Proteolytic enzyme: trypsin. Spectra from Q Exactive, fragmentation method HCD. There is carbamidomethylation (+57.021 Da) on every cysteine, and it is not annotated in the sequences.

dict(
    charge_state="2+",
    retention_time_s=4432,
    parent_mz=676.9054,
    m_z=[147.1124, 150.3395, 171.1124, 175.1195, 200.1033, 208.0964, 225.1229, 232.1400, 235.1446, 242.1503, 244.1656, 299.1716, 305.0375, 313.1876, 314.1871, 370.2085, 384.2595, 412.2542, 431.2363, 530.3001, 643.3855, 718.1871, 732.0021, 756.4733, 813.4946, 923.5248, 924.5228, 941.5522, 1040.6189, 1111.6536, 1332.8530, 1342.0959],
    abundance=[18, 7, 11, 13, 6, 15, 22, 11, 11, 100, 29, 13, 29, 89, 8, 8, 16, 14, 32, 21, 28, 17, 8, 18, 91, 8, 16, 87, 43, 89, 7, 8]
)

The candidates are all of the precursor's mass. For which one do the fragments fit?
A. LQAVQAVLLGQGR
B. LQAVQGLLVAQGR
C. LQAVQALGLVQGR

Best fit: B
b and y ions matched to peaks: 11 for A, 13 for B and 9 for C.

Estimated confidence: near certain
Fragment ions: 175.1195 (y1), 232.1400 (y2), 431.2363 (y4), 530.3001 (y5), 643.3855 (y6), 756.4733 (y7), 813.4946 (y8), 941.5522 (y9), 1040.6189 (y10), 1111.6536 (y11), 242.1503 (b2), 313.1876 (b3), 412.2542 (b4), 924.5228 (y9-NH3), 225.1229 (b2-NH3), 384.2595 (a4), 171.1124 (int(AV)), 200.1033 (int(QA)), 299.1716 (int(QAV))